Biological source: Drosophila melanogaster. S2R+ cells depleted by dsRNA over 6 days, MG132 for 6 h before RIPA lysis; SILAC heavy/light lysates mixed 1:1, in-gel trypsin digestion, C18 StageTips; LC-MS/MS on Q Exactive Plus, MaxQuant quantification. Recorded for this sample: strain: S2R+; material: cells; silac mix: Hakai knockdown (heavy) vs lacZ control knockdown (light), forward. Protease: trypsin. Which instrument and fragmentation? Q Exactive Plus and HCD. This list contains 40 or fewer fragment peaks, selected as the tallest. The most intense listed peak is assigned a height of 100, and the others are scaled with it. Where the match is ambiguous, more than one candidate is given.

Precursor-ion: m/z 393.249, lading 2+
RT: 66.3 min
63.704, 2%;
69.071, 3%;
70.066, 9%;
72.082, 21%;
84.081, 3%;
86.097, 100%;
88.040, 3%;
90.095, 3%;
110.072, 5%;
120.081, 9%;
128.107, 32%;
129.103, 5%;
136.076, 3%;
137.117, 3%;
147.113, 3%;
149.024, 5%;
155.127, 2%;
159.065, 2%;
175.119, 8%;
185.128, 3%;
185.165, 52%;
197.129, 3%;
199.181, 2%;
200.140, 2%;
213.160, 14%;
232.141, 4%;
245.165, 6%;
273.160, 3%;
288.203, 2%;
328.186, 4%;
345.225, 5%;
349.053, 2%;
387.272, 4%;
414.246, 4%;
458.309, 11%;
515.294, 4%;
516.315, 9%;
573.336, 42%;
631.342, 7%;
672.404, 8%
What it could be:
1. IVDLIGR - 0.99
Elemental formula: C35H64N10O10
Calculated mass: 784.4807 Da
Matched intensity: 66%
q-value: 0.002
Observed mass: 784.483 Da
Residues the ladder does not order: none
Annotation:
imm(V) 72.082
imm(L/I) 86.097
imm(D) 88.040
y1 175.119
a2 185.165
b2 213.160
y2 232.141
b3 328.186
y3 345.225
y4 458.309
y5 573.336
y6 672.404